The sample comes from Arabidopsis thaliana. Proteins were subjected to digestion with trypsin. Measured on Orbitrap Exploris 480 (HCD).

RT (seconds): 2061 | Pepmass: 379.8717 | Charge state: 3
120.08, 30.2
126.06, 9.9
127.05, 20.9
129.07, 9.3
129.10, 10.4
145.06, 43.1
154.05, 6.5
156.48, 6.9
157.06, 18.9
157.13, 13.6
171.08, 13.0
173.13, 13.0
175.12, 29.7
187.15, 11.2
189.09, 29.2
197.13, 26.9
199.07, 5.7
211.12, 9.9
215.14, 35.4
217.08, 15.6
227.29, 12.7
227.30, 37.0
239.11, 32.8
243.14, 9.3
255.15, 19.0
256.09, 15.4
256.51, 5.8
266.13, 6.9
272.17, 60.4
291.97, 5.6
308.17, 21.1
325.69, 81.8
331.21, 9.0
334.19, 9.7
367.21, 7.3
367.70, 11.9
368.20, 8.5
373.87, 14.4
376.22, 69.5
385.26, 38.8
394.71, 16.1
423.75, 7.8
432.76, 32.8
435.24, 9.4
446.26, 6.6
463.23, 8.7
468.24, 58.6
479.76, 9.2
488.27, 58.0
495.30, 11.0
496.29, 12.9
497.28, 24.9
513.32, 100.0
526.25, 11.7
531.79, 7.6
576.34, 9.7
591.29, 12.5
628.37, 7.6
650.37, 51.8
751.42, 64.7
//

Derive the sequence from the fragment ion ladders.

The uncharged mass of the precursor at m/z 379.8717 (3+) is 1136.593 Da.

Start at 19.018 (water plus a proton) and follow the y series from the C-terminus:
y1 175.12: +156.10 = R
y2 272.17: +97.05 = P
y3 385.26: +113.09 = L/I
y4 513.32: +128.06 = Q
y5 650.37: +137.05 = H
y6 751.42: +101.05 = T
From the last y ion to the intact peptide (MH+): 386.18 = a gap (residues unknown)

So far the sequence reads <386.18>THQLPR, with masses in place of the unread parts. L stands for leucine or isoleucine, which have the same mass.

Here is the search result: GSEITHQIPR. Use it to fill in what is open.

The gap of 386.18 is GSEI, calculated 386.180.
The whole peptide comes to 1136.594 Da, against 1136.593 measured.

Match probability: 0.99
Peaks accounted for:
- 175.12: y(1)
- 272.17: y(2)
- 385.26: y(3)
- 513.32: y(4)
- 650.37: y(5)
- 325.69: y(5) 2+
- 751.42: y(6)
- 376.22: y(6) 2+
- 432.76: y(7) 2+
- 497.28: y(8) 2+
- 145.06: b(2)
- 255.15: y(2)-NH3
- 495.30: y(4)-H2O
- 496.29: y(4)-NH3
- 367.21: y(6)-H2O 2+
- 367.70: y(6)-NH3 2+
- 423.75: y(7)-H2O 2+
- 488.27: y(8)-H2O 2+
- 531.79: y(9)-H2O 2+
- 127.05: b(2)-H2O
- 256.09: b(3)-H2O
- 373.87: precursor-H2O 3+
- 187.15: int(IT-CO)
- 189.09: int(SE-CO)
- 197.13: int(IT-H2O)
- 199.07: int(SE-H2O)
- 211.12: int(TH-CO)
- 215.14: int(IT)
- 217.08: int(SE)
- 239.11: int(TH)
- 243.14: int(EI)
- 266.13: int(HQ)